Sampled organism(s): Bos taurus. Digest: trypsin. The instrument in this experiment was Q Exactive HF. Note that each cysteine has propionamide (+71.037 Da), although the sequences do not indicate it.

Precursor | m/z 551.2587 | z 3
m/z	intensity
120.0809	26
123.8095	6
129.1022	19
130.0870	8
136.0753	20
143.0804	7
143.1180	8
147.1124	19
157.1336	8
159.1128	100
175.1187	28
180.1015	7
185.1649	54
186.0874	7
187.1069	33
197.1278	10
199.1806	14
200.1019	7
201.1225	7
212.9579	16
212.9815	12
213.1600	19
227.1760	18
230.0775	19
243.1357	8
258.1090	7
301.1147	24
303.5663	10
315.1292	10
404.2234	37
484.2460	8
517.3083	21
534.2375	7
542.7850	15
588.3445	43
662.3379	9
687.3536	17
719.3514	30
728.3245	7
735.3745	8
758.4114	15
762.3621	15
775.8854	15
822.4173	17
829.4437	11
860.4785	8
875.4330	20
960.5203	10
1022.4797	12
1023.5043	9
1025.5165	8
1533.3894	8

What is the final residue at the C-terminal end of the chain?
Arginine [R].

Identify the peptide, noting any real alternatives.
SVEDAQEASM(ox)ALTQR
Certainty: 0.99

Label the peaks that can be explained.
  159.1128 a_2
  588.3445 y_5
  404.2234 y_3
  187.1069 b_2
  175.1187 y_1
  517.3083 y_4
  875.4330 y_8-H2O
  822.4173 y_7
  758.4114 y_7-CH4SO
  1022.4797 y_9
  829.4437 y_8-CH4SO
  315.1292 int DAQ
  735.3745 y_6

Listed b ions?
b2.

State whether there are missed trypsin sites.
No missed cleavages.